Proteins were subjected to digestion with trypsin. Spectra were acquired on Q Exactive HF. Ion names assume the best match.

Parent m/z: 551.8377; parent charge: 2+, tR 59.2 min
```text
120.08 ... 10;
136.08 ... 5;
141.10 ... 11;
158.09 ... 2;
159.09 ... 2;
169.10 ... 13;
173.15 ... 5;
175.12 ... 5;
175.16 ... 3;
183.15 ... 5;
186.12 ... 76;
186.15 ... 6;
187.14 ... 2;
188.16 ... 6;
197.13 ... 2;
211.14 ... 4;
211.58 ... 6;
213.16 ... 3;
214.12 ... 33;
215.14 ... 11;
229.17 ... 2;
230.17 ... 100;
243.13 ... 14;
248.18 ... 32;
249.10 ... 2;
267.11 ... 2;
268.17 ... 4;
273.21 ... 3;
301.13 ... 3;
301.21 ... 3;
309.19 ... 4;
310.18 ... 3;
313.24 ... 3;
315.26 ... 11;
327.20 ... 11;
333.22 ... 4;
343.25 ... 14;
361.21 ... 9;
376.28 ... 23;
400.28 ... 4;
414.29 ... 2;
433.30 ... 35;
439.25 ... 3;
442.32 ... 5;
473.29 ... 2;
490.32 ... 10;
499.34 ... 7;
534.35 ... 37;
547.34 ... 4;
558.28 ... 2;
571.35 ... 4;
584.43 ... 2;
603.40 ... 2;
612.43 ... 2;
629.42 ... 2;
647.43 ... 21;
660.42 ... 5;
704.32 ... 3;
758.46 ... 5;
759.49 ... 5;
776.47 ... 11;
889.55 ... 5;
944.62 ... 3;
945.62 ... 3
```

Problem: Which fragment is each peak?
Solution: 186.12 -> a2 | 187.14 -> internal LT-CO | 197.13 -> internal LT-H2O | 213.16 -> internal VL | 214.12 -> b2 | 215.14 -> internal LT | 230.17 -> cleaved tag | 243.13 -> internal LE | 309.19 -> b3-H2O | 310.18 -> b3-NH3 | 327.20 -> b3 | 376.28 -> y1 | 433.30 -> y2 | 534.35 -> y3 | 629.42 -> y4-H2O | 647.43 -> y4 | 758.46 -> y5-H2O | 776.47 -> y5 | 889.55 -> y6

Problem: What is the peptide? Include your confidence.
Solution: NVLELTGK[TMT6plex] (confidence 99%)

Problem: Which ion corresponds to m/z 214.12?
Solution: m/z 214.12 is b2: the first 2 residues (NV), charge 1+.

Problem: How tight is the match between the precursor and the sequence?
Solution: Error in ppm: +1.1 (calculated m/z 551.8371).

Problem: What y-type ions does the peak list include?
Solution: y1, y2, y3, y4, y5 and y6.